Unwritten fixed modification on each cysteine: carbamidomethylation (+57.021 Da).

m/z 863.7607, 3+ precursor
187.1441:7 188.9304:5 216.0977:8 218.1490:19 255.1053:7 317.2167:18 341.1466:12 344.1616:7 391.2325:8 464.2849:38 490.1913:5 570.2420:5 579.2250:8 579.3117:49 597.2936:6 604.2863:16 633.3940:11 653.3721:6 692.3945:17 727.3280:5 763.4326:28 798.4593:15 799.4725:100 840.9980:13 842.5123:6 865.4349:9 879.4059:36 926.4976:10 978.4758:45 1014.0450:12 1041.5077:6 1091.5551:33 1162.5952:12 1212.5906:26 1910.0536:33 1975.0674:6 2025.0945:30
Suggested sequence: KVYTEEEVLANTGNDYALN(+0.98)FVAK, almost certain
Matched intensity: 51% | Bond coverage: 13 of 22 | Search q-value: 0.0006 | Protein: Type I phosphodiesterase/nucleotide pyrophosphatase (Fjoh_0023, A5FP14) | Measured neutral mass: 2588.260 Da
Ions assigned: 216.0977 -> internal NT | 218.1490 -> y2 | 317.2167 -> y3 | 391.2325 -> b3 | 464.2849 -> y4 | 579.3117 -> y5 | 692.3945 -> y6 | 763.4326 -> y7 | 879.4059 -> b7 | 926.4976 -> y8 | 978.4758 -> b8 | 1091.5551 -> b9 | 1162.5952 -> b10 | 1212.5906 -> y11

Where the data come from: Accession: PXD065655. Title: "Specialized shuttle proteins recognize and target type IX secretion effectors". Derived from Flavobacterium johnsoniae. Sample details: strain: CJ1827 (streptomycin-resistant derivative of ATCC 17061); material: cell lysate; medium: Casitone Yeast Extract (CYE); extract: anti-GFP co-immunoprecipitation after DSSO cross-linking. Peptides were generated by digestion with trypsin. Instrument: Q Exactive Plus. The peak lists were processed by MaxQuant, which moves fragments of known charge to their 1+ m/z.